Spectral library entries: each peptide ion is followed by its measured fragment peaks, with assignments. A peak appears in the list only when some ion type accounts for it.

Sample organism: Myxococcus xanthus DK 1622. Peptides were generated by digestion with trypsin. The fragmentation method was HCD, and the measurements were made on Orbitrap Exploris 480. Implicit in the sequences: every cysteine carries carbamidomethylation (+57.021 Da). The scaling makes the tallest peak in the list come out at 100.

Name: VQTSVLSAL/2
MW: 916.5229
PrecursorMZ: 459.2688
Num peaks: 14
270.15 64 int. TSV-H2O
288.16 35 int. TSV
290.17 34 y3
311.17 14 b3-H2O
329.18 51 b3
387.23 21 int. SVLS
398.20 83 b4-H2O
416.21 48 b4
487.29 23 a5
497.27 100 b5-H2O
515.28 78 b5
610.36 14 b6-H2O
628.36 20 b6
697.39 61 b7-H2O
How sure: 90%